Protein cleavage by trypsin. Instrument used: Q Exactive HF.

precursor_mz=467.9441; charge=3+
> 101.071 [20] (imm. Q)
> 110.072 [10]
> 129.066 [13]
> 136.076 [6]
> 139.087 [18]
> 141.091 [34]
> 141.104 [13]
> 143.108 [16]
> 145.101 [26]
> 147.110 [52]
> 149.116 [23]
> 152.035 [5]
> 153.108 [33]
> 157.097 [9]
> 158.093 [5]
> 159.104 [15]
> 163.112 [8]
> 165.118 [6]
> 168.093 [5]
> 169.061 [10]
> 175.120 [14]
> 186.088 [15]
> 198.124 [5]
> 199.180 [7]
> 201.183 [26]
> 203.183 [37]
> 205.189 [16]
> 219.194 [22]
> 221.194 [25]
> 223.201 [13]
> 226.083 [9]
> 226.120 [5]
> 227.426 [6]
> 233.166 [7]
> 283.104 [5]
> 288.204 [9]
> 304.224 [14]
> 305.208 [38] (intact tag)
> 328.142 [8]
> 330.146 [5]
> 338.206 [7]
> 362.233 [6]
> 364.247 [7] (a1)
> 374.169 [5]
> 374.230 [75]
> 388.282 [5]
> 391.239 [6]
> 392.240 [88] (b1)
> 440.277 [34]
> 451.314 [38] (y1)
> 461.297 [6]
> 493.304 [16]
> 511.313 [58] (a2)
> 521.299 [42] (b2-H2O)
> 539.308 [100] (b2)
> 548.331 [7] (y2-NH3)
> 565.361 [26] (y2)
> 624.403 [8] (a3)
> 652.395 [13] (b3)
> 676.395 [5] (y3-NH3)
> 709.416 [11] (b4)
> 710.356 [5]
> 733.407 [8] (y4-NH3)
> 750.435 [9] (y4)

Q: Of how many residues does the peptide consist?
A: Number of residues: 7.

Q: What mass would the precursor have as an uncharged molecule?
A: Neutral mass: 1400.810 Da; formula: (m/z − 1.00728) × 3.

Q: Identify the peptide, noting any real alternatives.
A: [iTRAQ8plex]-SFIGQNK[iTRAQ8plex]
Conf.: high, 99%
Alternatives: none found